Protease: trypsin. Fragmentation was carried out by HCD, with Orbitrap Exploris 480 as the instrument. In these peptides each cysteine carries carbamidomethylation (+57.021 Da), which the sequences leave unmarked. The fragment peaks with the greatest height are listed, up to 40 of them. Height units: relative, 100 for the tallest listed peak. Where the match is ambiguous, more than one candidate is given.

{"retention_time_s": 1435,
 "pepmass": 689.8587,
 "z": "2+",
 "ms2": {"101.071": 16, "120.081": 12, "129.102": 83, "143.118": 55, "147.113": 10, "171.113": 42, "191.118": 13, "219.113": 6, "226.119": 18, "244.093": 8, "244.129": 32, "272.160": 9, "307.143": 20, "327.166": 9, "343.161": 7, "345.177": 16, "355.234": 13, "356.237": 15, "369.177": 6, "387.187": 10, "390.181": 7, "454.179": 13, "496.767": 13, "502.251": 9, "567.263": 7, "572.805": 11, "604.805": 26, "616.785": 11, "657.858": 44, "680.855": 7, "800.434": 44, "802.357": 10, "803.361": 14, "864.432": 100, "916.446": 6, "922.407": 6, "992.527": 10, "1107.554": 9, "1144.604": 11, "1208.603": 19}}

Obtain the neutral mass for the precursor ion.
It comes to 1377.703 Da, via (m/z − 1.00728) × 2.

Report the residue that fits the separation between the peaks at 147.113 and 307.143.
The distance between the peaks is 160.030, which fits the residue mass of cysteine (C) with carbamidomethylation, 160.031.

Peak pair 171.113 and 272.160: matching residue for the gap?
That is a gap of 101.047, so it matches threonine (T) (residue mass 101.048).

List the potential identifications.
1. AVTDKPSLLM[+15.9949]CK [almost certain]

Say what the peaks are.
y1-18 at 129.102, a2 at 143.118, y1 at 147.113, b2 at 171.113, int DK at 244.129, b3 at 272.160, y2 at 307.143, int TDK-18 at 327.166, int TDK at 345.177, b4-18 at 369.177, b4 at 387.187, y3-64 at 390.181, y3 at 454.179, y8(2+) at 496.767, y4 at 567.263, y10-64(2+) at 572.805, y10(2+) at 604.805, prec-64(2+) at 657.858, prec-18(2+) at 680.855, y7-64 at 800.434, y7 at 864.432, y8 at 992.527, y9 at 1107.554, y10-64 at 1144.604, y10 at 1208.603

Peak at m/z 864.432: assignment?
m/z 864.432 is identified as y7, representing the last 7 residues (PSLLMCK), charge 1+.

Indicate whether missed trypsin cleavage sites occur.
None present.

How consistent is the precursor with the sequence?
Calculation gives m/z 689.8571, hence an error of +2.3 ppm.

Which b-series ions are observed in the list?
b2, b3 and b4.